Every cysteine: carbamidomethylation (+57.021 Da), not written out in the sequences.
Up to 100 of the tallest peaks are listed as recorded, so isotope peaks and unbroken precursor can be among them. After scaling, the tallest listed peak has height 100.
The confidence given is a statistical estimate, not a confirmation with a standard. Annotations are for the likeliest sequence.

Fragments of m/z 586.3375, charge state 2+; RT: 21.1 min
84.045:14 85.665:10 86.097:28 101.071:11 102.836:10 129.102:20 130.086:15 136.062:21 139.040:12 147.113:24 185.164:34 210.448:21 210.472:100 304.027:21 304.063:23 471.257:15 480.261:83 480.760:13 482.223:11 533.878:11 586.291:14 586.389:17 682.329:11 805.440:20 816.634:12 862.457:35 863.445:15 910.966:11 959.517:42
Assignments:
- 84.045: imm(Q-NH3)
- 86.097: imm(L/I)
- 101.071: imm(Q)
- 129.102: y1-H2O
- 130.086: y1-NH3
- 147.113: y1
- 185.164: a2
- 471.257: y9-H2O(2+)
- 480.261: y9(2+)
- 480.760: y9(2+) M+1
- 805.440: y7
- 862.457: y8
- 959.517: y9
Ranked matches:
1. VLPGSTQQTLK - high
Mods: none | Calculated monoisotopic mass: 1170.6608 Da | Protein match: Myosin-D (Q9XYF6) | Residues: 55-65 | Species: Toxoplasma gondii | Precursor neutral mass: 1170.660 Da | Order not fixed by the main ion series: V1-L2, S5-L10

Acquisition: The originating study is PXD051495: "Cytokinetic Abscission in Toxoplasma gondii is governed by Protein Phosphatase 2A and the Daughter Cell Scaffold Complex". The sample was prepared from Toxoplasma gondii. The study characterizes a predicted protein phosphatase 2A complex (PP2A-2) and Daughter Cell Scaffold proteins needed for cytokinetic abscission in Toxoplasma gondii tachyzoites. Co-immunoprecipitation of epitope-tagged PP2A-A2 (myc) and PP2A-C2 (Ty) from conditional knockdown strains, with the parental DiCre strain as control, was analysed by mass spectrometry to find interacting partners, in one biological replicate; the soluble input fraction was also analysed. Peptides were produced with trypsin as the protease. For these measurements the instrument was Q Exactive HF.